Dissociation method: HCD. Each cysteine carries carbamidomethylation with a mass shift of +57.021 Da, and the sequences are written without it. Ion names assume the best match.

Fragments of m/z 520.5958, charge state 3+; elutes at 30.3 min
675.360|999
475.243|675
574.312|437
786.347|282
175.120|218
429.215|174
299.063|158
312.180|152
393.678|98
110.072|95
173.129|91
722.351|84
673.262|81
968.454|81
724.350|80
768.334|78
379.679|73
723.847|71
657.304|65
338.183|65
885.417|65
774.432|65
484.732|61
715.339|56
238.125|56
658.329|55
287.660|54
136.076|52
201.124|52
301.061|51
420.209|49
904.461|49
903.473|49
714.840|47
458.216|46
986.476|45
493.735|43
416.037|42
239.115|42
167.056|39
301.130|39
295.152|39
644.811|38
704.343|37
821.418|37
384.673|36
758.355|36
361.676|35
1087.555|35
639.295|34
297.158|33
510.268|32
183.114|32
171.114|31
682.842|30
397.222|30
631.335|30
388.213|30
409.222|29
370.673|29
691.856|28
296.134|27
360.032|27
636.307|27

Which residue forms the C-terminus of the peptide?
R, arginine.

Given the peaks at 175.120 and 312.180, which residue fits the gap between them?
Gap 137.060: histidine (H), residue mass 137.059.

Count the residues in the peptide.
A total of 13 residues.

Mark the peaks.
{"y1 +R": 175.120, "y2 +H": 312.180, "y3 +Y": 475.243, "y3++": 238.125, "y4 +V": 574.312, "y4++": 287.660, "y5 +T": 675.360, "y5++": 338.183, "y6 +V": 774.432, "y7 +E": 903.473, "y10++ +HTM(ox)": 644.811, "y12++ +GT": 723.847, "b2 +LG": 171.114, "b4 +TH": 409.222, "b5 +T": 510.268, "b6 +M(ox)": 657.304, "b7 +E": 786.347, "b7++": 393.678, "b8 +V": 885.417, "b9++ +T": 493.735, "y2-NH3": 295.152, "y3-NH3": 458.216, "y5-NH3": 658.329, "y9-CH4SO": 1087.555, "y12-H2O++": 714.840, "y12-NH3++": 715.339, "b6-H2O": 639.295, "b7-CH4SO": 722.351, "b7-H2O": 768.334, "b7-H2O++": 384.673, "b8-CH4SO": 821.418, "b9-H2O": 968.454, "b9-H2O++": 484.732, "a7": 758.355, "internal VT-CO": 173.129, "internal VT-H2O": 183.114, "internal VT": 201.124, "internal TH": 239.115, "internal GTH": 296.134, "internal YH": 301.130, "immonium H": 110.072, "immonium Y": 136.076, "y12++ isotope": 724.350}

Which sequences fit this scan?
LGTHTM(ox)EVTVYHR
Confidence: 99%
Other contenders: none found

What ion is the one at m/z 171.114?
The ion observed at m/z 171.114 is b2. It represents the first 2 residues (LG), charge 1+.

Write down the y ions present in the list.
y1, y2, y3, y4, y5, y6, y7, y10 and y12.

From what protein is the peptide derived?
Melanocyte protein PMEL (PMEL, P40967), residues 179 to 191.